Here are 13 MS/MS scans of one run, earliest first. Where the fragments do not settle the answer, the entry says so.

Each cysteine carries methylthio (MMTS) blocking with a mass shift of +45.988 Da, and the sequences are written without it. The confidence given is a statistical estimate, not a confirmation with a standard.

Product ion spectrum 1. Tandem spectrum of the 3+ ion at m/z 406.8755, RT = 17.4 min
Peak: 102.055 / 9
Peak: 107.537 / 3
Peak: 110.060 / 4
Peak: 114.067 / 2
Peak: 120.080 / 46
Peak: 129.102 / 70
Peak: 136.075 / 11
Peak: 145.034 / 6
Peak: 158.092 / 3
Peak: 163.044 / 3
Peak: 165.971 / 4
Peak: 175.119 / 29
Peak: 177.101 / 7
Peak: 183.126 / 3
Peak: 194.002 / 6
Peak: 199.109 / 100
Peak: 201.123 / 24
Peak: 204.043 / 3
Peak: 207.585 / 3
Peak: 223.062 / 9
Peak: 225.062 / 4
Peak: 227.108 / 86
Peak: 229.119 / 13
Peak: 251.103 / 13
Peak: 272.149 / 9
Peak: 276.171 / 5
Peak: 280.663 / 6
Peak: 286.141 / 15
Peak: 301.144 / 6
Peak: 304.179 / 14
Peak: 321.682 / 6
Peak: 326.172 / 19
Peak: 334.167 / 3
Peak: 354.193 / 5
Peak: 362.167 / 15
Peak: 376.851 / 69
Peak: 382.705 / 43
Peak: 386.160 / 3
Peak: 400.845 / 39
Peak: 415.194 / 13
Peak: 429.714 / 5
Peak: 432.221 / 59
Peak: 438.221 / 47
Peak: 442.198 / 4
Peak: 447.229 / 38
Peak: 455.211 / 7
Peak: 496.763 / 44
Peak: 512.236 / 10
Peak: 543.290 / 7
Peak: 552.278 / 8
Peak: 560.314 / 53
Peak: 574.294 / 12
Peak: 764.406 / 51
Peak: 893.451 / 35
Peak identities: 175.119 -> y1; 432.221 -> y3; 560.314 -> y4; 280.663 -> y4++; 354.193 -> y5++; 764.406 -> y6; 382.705 -> y6++; 893.451 -> y7; 447.229 -> y7++; 496.763 -> y8++; 326.172 -> b3; 455.211 -> b4; 512.236 -> b5; 158.092 -> y1-NH3; 415.194 -> y3-NH3; 543.290 -> y4-NH3; 272.149 -> y4-NH3++; 438.221 -> y7-H2O++; 552.278 -> y9-H2O++; 199.109 -> a2; 201.123 -> int. EV-CO; 229.119 -> int. EV; 276.171 -> int. FK; 286.141 -> int. VEG; 102.055 -> imm(E); 120.080 -> imm(F)
Matches:
- [+26.0157]-AEVEGFKQER (prob. 80%)
- something unlisted (prob. 20%)

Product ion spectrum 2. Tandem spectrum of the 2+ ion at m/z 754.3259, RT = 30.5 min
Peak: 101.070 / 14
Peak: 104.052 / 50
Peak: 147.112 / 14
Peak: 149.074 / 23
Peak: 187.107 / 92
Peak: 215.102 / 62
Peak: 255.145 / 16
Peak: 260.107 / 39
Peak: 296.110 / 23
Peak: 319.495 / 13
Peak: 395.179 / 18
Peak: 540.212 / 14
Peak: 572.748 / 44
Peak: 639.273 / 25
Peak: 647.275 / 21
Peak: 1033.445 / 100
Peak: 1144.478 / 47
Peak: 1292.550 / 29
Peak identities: 147.112 -> y1; 296.110 -> y2; 395.179 -> y3; 1033.445 -> y9; 1292.550 -> y11; 215.102 -> b2; 1144.478 -> y10-NH3; 572.748 -> y10-NH3++; 187.107 -> a2; 260.107 -> int. MQ; 101.070 -> imm(Q); 104.052 -> imm(M)
Matches:
- DVMQGTDEHVVCK picked at isotope +1 (prob. 90%)
PTMs: only the fixed ones; Calculated monoisotopic mass: 1505.6313 Da; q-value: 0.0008; Organism: Homo sapiens

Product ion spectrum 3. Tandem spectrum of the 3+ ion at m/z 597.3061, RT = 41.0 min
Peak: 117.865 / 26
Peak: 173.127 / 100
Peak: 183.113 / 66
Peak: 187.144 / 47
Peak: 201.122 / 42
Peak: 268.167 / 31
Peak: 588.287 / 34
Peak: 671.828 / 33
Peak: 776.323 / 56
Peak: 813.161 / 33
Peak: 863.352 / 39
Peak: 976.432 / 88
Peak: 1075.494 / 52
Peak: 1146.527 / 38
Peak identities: 776.323 -> y7; 863.352 -> y8; 976.432 -> y9; 1075.494 -> y10; 1146.527 -> y11; 671.828 -> y13++; 201.122 -> b2; 183.113 -> b2-H2O; 173.127 -> a2
Matches:
- VTASSPVAVLSGHSCAQK picked at isotope +2 (prob. 90%)
PTMs: only the fixed ones; Calculated monoisotopic mass: 1786.8706 Da; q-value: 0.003; Organism: Homo sapiens

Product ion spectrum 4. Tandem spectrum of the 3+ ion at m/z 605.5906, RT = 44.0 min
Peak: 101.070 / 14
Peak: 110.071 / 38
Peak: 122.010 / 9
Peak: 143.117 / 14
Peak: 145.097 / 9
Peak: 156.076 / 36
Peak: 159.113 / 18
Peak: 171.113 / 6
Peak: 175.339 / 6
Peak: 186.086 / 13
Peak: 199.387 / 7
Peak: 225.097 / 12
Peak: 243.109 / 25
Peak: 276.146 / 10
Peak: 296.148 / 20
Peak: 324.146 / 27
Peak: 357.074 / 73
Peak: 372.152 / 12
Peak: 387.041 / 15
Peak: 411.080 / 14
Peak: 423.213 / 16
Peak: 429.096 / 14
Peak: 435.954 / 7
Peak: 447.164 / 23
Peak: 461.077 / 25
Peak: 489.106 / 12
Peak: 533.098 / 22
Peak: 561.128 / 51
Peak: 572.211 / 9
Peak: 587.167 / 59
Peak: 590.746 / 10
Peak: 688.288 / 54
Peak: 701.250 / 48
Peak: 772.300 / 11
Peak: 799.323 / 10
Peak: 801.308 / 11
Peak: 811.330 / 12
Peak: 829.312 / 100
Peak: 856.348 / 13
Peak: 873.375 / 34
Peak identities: 156.076 -> y1; 243.109 -> y2; 372.152 -> y3; 688.288 -> y6; 873.375 -> y8; 324.146 -> b2; 423.213 -> b3; 572.211 -> b4; 701.250 -> b5; 772.300 -> b6; 829.312 -> b7; 225.097 -> y2-H2O; 799.323 -> y7-NH3; 856.348 -> y8-NH3; 296.148 -> a2; 143.117 -> int. GL-CO; 171.113 -> int. GL; 186.086 -> int. GQ; 101.070 -> imm(Q); 110.071 -> imm(H)
Matches:
- HWVCEAGLGQTSQESH (prob. 99%)
PTMs: only the fixed ones; Calculated monoisotopic mass: 1813.7512 Da; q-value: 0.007; Organism: Homo sapiens

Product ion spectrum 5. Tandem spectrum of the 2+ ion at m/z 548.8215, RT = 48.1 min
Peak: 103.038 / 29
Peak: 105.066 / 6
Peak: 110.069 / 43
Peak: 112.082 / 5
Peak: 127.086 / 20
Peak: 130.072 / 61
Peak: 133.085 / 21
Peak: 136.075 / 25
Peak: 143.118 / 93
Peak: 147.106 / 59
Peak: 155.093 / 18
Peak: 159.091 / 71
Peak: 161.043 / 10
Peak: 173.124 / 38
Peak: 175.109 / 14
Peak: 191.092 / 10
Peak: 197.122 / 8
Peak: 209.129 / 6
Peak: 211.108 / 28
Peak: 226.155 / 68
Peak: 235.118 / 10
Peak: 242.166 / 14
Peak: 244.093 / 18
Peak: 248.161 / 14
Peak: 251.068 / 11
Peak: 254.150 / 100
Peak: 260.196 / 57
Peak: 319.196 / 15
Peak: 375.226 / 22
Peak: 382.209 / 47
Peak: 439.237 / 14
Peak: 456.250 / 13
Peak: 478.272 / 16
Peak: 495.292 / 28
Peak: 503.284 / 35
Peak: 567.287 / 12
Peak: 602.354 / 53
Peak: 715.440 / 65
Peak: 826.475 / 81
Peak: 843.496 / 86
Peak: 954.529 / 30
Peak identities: 260.196 -> y2; 375.226 -> y3; 503.284 -> y4; 602.354 -> y5; 715.440 -> y6; 843.496 -> y7; 254.150 -> b2; 382.209 -> b3; 495.292 -> b4; 826.475 -> y7-NH3; 954.529 -> y8-NH3; 478.272 -> b4-NH3; 226.155 -> a2; 244.093 -> int. QD
Matches:
- [+26.0157]-VQQLVQDLK (prob. 90%)
PTMs: an acetaldehyde adduct on the N-terminus; Calculated monoisotopic mass: 1095.6288 Da; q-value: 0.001; Organism: Homo sapiens

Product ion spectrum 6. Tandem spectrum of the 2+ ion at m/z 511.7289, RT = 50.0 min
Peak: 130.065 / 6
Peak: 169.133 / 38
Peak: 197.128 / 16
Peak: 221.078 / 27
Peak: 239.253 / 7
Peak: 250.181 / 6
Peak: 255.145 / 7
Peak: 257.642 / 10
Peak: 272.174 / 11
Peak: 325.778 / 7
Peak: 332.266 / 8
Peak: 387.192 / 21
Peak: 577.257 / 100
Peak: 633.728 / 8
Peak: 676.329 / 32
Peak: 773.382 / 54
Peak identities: 272.174 -> y2; 577.257 -> y5; 676.329 -> y6; 773.382 -> y7; 387.192 -> y7++; 255.145 -> y2-NH3; 221.078 -> a2; 169.133 -> int. VP-CO; 197.128 -> int. VP
Matches:
- CVPVCGVPR picked at isotope +1 (prob. 99%)
PTMs: only the fixed ones; Calculated monoisotopic mass: 1020.4377 Da; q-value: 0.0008; Organism: Homo sapiens

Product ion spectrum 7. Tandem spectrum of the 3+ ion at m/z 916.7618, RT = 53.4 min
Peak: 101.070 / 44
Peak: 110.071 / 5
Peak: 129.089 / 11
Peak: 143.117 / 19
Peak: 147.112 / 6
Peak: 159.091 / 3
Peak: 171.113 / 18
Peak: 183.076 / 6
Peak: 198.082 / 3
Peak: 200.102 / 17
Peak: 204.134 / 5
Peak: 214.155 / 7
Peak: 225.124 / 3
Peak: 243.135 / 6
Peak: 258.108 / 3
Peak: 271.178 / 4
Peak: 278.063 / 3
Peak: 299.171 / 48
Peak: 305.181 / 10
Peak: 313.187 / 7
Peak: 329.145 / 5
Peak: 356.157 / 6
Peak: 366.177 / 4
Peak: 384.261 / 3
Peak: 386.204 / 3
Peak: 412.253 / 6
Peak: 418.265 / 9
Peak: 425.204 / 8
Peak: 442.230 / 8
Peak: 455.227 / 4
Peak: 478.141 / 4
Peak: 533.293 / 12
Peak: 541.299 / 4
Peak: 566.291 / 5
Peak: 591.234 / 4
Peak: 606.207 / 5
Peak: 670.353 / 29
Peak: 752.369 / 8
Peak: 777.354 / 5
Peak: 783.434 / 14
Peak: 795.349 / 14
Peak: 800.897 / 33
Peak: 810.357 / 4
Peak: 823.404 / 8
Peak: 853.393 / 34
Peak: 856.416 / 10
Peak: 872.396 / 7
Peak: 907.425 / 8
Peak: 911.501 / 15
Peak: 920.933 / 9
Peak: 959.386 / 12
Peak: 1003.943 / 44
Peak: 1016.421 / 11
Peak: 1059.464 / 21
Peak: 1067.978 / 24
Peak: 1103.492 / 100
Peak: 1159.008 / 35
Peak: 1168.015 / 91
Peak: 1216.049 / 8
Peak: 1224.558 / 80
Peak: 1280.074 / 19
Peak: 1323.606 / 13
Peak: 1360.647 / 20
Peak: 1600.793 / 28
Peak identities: 147.112 -> y1; 204.134 -> y2; 305.181 -> y3; 418.265 -> y4; 533.293 -> y5; 670.353 -> y6; 783.434 -> y7; 911.501 -> y8; 752.369 -> y13++; 1600.793 -> y14; 800.897 -> y14++; 1003.943 -> y17++; 1067.978 -> y18++; 1103.492 -> y19++; 1168.015 -> y20++; 1224.558 -> y21++; 171.113 -> b2; 299.171 -> b3; 412.253 -> b4; 541.299 -> b5; 856.416 -> y15-H2O++; 920.933 -> y16-NH3++; 1059.464 -> y18-NH3++; 1159.008 -> y20-H2O++; 1216.049 -> y21-NH3++; 1280.074 -> y22-NH3++; 143.117 -> a2; 271.178 -> a3; 384.261 -> a4; 200.102 -> int. AQ; 225.124 -> int. LE-H2O; 243.135 -> int. LE; 258.108 -> int. QE; 278.063 -> int. QC; 313.187 -> int. AQL; 329.145 -> int. EAQ; 366.177 -> int. IHD; 442.230 -> int. AQLE; 478.141 -> int. EAQC; 101.070 -> imm(Q); 110.071 -> imm(H)
Matches:
- VAQLEAQCQEPCKDTVQIHDITGK picked at isotope +2 (prob. 99%)
PTMs: only the fixed ones; Calculated monoisotopic mass: 2745.2594 Da; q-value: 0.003; Organism: Homo sapiens

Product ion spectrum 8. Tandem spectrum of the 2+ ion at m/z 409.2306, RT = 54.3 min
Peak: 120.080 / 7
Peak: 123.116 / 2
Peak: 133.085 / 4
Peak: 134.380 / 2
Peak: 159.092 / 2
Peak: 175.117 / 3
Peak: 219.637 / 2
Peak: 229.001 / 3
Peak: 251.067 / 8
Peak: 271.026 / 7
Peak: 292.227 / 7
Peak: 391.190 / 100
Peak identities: none
Matches: no confident match

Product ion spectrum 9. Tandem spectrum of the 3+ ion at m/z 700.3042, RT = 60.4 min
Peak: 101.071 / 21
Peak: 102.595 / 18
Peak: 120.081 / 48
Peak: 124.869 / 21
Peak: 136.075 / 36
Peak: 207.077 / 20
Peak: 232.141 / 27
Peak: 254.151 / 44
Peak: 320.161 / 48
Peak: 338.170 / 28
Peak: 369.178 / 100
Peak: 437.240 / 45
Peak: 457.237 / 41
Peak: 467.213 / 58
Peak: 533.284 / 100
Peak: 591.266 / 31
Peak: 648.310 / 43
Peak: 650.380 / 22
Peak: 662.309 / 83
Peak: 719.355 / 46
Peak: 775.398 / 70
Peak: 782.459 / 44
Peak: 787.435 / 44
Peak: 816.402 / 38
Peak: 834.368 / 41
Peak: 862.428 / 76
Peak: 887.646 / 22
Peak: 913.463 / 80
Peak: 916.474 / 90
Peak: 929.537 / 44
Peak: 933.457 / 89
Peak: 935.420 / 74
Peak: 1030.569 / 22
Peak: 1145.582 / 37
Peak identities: 232.141 -> y2; 533.284 -> y5; 648.310 -> y6; 719.355 -> y7; 834.368 -> y8; 935.420 -> y9; 101.071 -> imm(Q); 120.081 -> imm(F); 136.075 -> imm(Y)
Matches:
- YAQHWCSQLTDADGPFGR picked at isotope +1 (prob. 90%)
PTMs: only the fixed ones; Calculated monoisotopic mass: 2096.8833 Da; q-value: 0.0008; Organism: Homo sapiens

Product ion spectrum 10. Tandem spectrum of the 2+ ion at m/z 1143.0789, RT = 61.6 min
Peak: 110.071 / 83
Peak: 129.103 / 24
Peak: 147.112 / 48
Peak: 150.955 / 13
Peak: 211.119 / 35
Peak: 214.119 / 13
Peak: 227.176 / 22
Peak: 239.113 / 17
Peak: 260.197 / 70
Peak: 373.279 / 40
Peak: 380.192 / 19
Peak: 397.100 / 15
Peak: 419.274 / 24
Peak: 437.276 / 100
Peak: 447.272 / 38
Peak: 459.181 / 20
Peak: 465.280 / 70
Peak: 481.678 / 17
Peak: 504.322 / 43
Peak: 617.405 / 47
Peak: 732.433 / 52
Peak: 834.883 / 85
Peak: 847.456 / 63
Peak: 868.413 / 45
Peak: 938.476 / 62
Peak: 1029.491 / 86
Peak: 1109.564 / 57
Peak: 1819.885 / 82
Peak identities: 147.112 -> y1; 260.197 -> y2; 373.279 -> y3; 504.322 -> y4; 617.405 -> y5; 732.433 -> y6; 847.456 -> y7; 227.176 -> b2; 465.280 -> b4; 938.476 -> b8; 834.883 -> b15++; 129.103 -> y1-H2O; 447.272 -> b4-H2O; 211.119 -> int. TH-CO; 239.113 -> int. TH; 110.071 -> imm(H)
Matches:
- IITHPNFN[+0.9840]GNTLDN[+0.9840]DIMLIK (prob. 85%)
- IITHPN[+0.9840]FNGNTLDN[+0.9840]DIMLIK (prob. 5%)
Same sequence; the site is what is uncertain.
PTMs: deamidation on N8 and deamidation on N14; Calculated monoisotopic mass: 2284.1409 Da; Organism: Sus scrofa

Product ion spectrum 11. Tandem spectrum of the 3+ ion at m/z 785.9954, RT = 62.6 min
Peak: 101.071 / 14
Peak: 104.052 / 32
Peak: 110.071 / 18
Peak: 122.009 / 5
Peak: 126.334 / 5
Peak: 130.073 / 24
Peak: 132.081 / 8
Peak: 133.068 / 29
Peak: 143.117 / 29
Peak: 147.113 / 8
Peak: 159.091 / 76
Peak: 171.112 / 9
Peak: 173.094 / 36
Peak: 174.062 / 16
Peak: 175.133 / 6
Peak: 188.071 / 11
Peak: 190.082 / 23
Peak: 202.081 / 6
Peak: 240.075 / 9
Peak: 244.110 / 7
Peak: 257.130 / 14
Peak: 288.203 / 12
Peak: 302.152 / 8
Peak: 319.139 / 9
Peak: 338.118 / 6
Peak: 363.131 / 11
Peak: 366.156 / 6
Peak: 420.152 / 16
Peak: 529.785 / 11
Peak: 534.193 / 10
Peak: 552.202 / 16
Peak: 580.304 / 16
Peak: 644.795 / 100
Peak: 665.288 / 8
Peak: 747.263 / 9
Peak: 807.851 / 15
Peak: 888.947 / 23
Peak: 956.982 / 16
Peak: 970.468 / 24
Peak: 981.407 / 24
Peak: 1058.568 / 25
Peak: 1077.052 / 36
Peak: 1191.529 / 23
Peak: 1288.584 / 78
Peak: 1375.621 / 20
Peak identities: 288.203 -> y2; 580.304 -> y4; 981.407 -> y7; 1191.529 -> y9; 1288.584 -> y10; 644.795 -> y10++; 1375.621 -> y11; 171.112 -> b2; 302.152 -> b3; 807.851 -> y13-NH3++; 143.117 -> a2; 101.071 -> imm(Q); 104.052 -> imm(M); 110.071 -> imm(H)
Matches:
- GLMCAN[+0.9840]SQQSPPLCHDYELR picked at isotope +1 (prob. 60%)
- GLMCANSQ[+0.9840]QSPPLCHDYELR picked at isotope +1 (prob. 15%)
- GLMCANSQQ[+0.9840]SPPLCHDYELR picked at isotope +1 (prob. 10%)
Organism: Homo sapiens

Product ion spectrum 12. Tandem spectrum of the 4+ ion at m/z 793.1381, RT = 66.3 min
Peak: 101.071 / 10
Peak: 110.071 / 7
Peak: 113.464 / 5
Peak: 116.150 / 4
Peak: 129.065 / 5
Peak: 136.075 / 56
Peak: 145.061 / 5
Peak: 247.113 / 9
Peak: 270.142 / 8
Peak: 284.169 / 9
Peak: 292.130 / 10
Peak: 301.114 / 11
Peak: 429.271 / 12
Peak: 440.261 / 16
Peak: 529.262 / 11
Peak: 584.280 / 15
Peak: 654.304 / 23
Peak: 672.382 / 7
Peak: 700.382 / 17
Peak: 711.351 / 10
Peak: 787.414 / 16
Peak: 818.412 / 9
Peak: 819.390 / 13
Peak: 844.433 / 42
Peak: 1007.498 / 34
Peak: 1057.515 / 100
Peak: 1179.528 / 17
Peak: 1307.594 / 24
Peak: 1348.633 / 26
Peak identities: 284.169 -> y2; 1057.515 -> y9; 529.262 -> y9++; 1348.633 -> y11; 818.412 -> y14++; 440.261 -> b4; 700.382 -> b6; 787.414 -> b7; 844.433 -> b8; 1007.498 -> b9; 1179.528 -> b11; 1307.594 -> b12; 654.304 -> b12++; 584.280 -> y10-H2O++; 672.382 -> a6; 145.061 -> int. SG; 292.130 -> int. YQ; 301.114 -> int. N[+0.9840]GQ; 101.071 -> imm(Q); 110.071 -> imm(H); 136.075 -> imm(Y)
Matches:
- RPVSPYSGYN[+0.9840]GQLLTSVYQPTEMALMHK picked at isotope +1 (prob. 45%)
- RPVSPYSGYN[+0.9840]GQLLTSVYQ[+0.9840]PTEMALMHK (prob. 15%)
- something unlisted (prob. 40%)

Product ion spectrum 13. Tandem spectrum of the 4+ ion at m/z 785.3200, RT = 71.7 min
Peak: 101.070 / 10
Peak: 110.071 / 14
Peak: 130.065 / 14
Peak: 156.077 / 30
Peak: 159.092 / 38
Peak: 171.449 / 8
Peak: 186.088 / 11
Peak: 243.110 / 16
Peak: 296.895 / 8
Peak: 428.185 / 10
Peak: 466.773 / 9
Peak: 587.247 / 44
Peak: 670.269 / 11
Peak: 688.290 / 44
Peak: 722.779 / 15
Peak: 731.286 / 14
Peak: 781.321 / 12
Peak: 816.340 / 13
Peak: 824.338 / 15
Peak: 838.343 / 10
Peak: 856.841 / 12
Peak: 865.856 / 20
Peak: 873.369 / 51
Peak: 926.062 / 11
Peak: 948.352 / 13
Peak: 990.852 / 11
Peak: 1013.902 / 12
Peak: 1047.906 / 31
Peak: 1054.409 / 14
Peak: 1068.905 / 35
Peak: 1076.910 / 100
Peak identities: 156.077 -> y1; 243.110 -> y2; 587.247 -> y5; 688.290 -> y6; 816.340 -> y7; 873.369 -> y8; 731.286 -> b11++; 824.338 -> b12++; 948.352 -> b14++; 1076.910 -> b17++; 670.269 -> y6-H2O; 428.185 -> y8-H2O++; 722.779 -> b11-NH3++; 186.088 -> int. GQ; 101.070 -> imm(Q); 110.071 -> imm(H); 159.092 -> imm(W)
Matches:
- WN[+0.9840]DDVCQRPYHWVCEAGLGQTSQESH (prob. 70%)
- WNDDVCQ[+0.9840]RPYHWVCEAGLGQTSQESH (prob. 15%)
- something unlisted (prob. 15%)
Same sequence; the site is what is uncertain.

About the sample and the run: The sample was prepared from Homo sapiens. The study tests whether human amniotic fluid glycoproteins bind the macrophage galactose-type C-type lectin (MGL, CLEC10A), a possible immunoregulatory route during pregnancy. Amniotic fluid proteins were isolated by MGL pull-down and by the GalNAc-binding lectins WFL and VVL, and identified by LC-MS/MS. MGL-isolated proteins were also separated by gel into fractions. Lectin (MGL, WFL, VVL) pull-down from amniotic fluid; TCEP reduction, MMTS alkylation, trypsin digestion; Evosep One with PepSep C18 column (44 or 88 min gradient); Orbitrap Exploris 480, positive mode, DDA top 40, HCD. Sample details: material: amniotic fluid. The proteins had been digested by trypsin. The experiment used Orbitrap Exploris 480 as its mass spectrometer.